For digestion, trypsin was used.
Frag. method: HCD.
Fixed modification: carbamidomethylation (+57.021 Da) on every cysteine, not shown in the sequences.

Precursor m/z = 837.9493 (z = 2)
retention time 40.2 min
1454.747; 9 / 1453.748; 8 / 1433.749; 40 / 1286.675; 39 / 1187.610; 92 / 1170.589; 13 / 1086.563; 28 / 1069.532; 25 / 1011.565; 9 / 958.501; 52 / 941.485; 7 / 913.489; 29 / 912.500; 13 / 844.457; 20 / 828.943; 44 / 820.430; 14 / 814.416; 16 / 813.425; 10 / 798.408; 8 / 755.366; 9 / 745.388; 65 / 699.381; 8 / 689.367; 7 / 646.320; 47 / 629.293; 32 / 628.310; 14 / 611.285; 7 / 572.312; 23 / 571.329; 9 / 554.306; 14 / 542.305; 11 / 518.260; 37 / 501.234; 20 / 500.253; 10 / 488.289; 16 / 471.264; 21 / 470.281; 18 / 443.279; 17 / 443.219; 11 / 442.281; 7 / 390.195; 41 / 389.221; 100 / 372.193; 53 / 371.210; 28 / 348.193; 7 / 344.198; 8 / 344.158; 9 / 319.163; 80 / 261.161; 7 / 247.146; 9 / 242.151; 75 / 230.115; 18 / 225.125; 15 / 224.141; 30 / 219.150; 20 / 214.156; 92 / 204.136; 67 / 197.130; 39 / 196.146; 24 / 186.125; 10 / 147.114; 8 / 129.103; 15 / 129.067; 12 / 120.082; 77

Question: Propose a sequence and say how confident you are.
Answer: QLFVTQNVVQQAN[Deamidated]GK, 0.99

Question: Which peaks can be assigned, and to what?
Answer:
imm. F: 120.082
y1-H2O+: 129.103
y1+: 147.114
y2-H2O+: 186.125
y2+: 204.136
a2+: 214.156
internal FV-CO: 219.150
b2-H2O+: 224.141
b2-NH3+: 225.125
internal TQ: 230.115
b2+: 242.151
internal FV: 247.146
internal LF: 261.161
y3+: 319.163
internal TQN: 344.158
internal FVT: 348.193
b3-H2O+: 371.210
b3-NH3+: 372.193
b3+: 389.221
b4-H2O+: 470.281
b4-NH3+: 471.264
b4+: 488.289
y5-NH3+: 501.234
y5+: 518.260
b5-H2O+: 571.329
b5-NH3+: 572.312
y6-NH3+: 629.293
y6+: 646.320
b6-H2O+: 699.381
y7+: 745.388
b7-H2O+: 813.425
b7-NH3+: 814.416
parent-H2O++: 828.943
y8+: 844.457
b8-H2O+: 912.500
b8-NH3+: 913.489
y9+: 958.501
b9-H2O+: 1011.565
y10-NH3+: 1069.532
y10+: 1086.563
y11-NH3+: 1170.589
y11+: 1187.610
y12+: 1286.675
y13+: 1433.749
b13-H2O+: 1453.748
b13-NH3+: 1454.747

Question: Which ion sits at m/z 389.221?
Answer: The peak at m/z 389.221 is b3+: the first 3 residues (QLF), charge 1+.